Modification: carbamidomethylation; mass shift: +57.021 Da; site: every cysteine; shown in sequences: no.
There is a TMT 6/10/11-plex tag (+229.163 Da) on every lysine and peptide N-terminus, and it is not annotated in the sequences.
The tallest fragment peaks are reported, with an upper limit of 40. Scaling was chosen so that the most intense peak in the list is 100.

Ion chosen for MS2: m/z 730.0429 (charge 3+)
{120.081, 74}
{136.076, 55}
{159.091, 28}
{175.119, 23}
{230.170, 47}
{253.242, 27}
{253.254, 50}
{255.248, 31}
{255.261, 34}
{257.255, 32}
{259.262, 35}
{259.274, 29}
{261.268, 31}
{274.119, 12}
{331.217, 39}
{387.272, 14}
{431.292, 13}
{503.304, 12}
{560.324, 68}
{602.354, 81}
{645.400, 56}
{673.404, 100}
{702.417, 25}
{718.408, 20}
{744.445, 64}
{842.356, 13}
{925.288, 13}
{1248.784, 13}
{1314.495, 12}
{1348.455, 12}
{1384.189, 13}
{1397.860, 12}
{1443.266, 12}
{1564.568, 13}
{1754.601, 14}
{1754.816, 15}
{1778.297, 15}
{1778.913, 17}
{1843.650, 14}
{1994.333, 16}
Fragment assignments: 120.08 (imm F), 136.08 (imm Y), 159.09 (imm W), 175.12 (y1+), 230.17 (intact tag), 387.27 (y3+), 503.30 (b3+), 560.32 (b4+), 673.40 (b5+), 718.41 (y6+), 744.45 (b6+)
Proposed peptide: SVSGLAFYDWDTTELVR [good]
Elemental formula: C97[13C]4H151N22[15N]O31
Explained intensity: 42%
Bond coverage: 7 of 16
Protein: Beta'-coat protein (MGAL_10B047961, A0A8B6CNW7)
Residues: 443-459
Order taken from the database: S1-S3, F7-D11, T12-E14, L15-V16

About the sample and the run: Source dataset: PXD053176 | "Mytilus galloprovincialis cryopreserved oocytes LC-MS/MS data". The biological material was derived from Mytilus galloprovincialis. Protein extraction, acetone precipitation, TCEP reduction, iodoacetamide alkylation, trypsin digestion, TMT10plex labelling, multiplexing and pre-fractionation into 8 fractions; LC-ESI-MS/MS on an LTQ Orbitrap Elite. Sample conditions: material: oocytes; multiplexed conditions: seawater control, DMSO 1.5 M, ethylene glycol 1.5 M, each cryoprotectant with flash freezing or monitored slow freezing; fraction: 5. Digestion protease: trypsin. The mass spectrometer was LTQ Orbitrap Elite.